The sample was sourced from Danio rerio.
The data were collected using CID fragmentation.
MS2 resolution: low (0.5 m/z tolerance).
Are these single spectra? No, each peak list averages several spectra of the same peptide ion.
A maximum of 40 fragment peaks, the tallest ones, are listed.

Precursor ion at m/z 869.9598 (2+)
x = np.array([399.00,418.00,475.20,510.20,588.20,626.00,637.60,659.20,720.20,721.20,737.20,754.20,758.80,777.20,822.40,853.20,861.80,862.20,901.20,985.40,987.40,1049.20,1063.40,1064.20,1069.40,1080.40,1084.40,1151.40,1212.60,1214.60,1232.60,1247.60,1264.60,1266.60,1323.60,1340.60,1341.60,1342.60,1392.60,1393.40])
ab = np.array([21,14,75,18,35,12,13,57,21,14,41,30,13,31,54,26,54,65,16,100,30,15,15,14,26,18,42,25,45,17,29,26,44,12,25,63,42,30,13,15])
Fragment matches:
y4: 418.00
y5: 475.20
y6: 588.20
y7: 659.20
y8: 822.40
y9: 985.40
y10: 1084.40
y11: 1212.60
y12: 1340.60
y13++: 720.20
y14++: 777.20
b4: 399.00
b7: 754.20
b9: 1080.40
b10: 1151.40
b11: 1264.60
b13: 1392.60
y12-NH3: 1323.60
b5-NH3: 510.20
b7-NH3: 737.20
b9-NH3: 1063.40
b11-NH3: 1247.60
precursor-NH3++: 861.80
y12 13C: 1341.60
Top hit: GQNVQQVYYAIGALSK [almost certain]
Mods: none
Monoisotopic mass: 1737.9050 Da
Intensity explained: 72%
Backbone bonds with an ion: 12 of 15